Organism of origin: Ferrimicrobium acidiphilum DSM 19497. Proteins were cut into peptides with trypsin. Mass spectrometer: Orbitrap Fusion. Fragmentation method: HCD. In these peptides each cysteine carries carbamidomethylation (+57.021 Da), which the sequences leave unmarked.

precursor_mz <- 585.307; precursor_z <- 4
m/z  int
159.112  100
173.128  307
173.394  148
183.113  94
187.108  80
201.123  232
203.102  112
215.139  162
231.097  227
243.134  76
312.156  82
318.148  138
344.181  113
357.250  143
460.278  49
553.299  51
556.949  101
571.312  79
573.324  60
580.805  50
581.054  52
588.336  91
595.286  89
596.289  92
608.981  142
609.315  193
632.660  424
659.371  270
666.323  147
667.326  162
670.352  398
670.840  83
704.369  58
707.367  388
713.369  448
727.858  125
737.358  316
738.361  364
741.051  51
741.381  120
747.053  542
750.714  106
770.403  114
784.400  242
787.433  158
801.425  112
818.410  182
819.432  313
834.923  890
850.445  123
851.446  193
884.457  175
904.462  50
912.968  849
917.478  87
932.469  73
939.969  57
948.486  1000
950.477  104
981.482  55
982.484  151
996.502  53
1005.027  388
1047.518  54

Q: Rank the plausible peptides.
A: VTELAGVTIDRHQ(deam)VNMSEPIK
Confidence: fairly high, 95%

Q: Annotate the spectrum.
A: a2 = 173.128, b2-H2O = 183.113, b2 = 201.123, internal TE-CO = 203.102, internal TI = 215.139, internal TE = 231.097, internal EL = 243.134, b3-H2O = 312.156, internal TEL = 344.181, y3 = 357.250, b6-H2O = 553.299, y14+++ = 556.949, b6 = 571.312, y5 = 573.324, precursor-H2O++++ = 580.805, precursor-NH3++++ = 581.054, y16+++ = 608.981, y16+++ M+1 = 609.315, y17+++ = 632.660, y6 = 704.369, y19+++ = 713.369, y12++ = 727.858, y20+++ = 747.053, y13++ = 784.400, y7 = 818.410, y14++ = 834.923, y15++ = 884.457, y16-NH3++ = 904.462, y16++ = 912.968, y8 = 917.478, y17-NH3++ = 939.969, y17++ = 948.486, b18-H2O++ = 982.484, y18++ = 1005.027

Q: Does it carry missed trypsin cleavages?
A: 1 left uncut: after R11.